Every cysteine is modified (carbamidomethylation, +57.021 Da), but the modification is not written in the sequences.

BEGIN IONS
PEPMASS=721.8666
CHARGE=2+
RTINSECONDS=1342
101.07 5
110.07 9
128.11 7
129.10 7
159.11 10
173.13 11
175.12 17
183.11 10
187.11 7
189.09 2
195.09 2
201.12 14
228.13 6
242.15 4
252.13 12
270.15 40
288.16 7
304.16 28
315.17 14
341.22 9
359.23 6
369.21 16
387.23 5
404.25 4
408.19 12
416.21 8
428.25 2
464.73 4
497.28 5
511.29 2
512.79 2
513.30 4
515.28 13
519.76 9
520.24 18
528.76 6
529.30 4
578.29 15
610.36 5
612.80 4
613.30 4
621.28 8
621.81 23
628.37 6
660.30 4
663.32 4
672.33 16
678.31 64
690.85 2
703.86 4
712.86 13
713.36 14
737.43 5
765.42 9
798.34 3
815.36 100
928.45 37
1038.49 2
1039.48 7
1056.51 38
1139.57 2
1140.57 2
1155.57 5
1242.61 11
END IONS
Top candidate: VTSVQIHGTSEER
Match probability: 99%
Calculated mass: 1441.7161 Da | Precursor mass error: +1.8 ppm | Bonds covered: 10 of 12 | From protein: Msx2-interacting protein (SPEN, Q96T58) | Organism: Homo sapiens
Ions assigned: {"y7": 815.36, "y6": 678.31, "b3-18": 270.15, "y9": 1056.51, "y8": 928.45, "y2": 304.16, "y11^2": 621.81, "y1": 175.12, "y12^2": 672.33, "b4-18": 369.21, "y10^2": 578.29, "b2": 201.12, "parent-17^2": 713.36, "internal SVQ": 315.17, "parent-18^2": 712.86, "b5": 515.28, "y7^2": 408.19, "y11": 1242.61, "a2": 173.13, "b2-18": 183.11, "internal SV-28": 159.11, "y9-18^2": 519.76, "internal VQI": 341.22, "b7": 765.42, "imm H": 110.07, "internal TSVQ": 416.21, "y5": 621.28, "internal SV": 187.11, "y9-17": 1039.48, "b3": 288.16, "internal VQ": 228.13, "a4": 359.23, "b6": 628.37, "y9^2": 528.76, "b6-18": 610.36, "b4": 387.23, "imm Q": 101.07, "b5-18": 497.28, "a7": 737.43, "y6-18": 660.30, "y11-18^2 M+1": 613.30, "y12-18^2": 663.32, "y11-18^2": 612.80, "y8^2": 464.73, "internal QI": 242.15, "y7-17": 798.34, "internal TS": 189.09, "b11 M+1": 1140.57, "internal HG": 195.09, "y9-18": 1038.49, "b11": 1139.57}

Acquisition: This one is from Homo sapiens. Sample conditions: treatment: SP1 motif DNA; method: label-free; digestion: trypsin and LysC. The enzyme used for digestion was trypsin. Peptides were fragmented with HCD.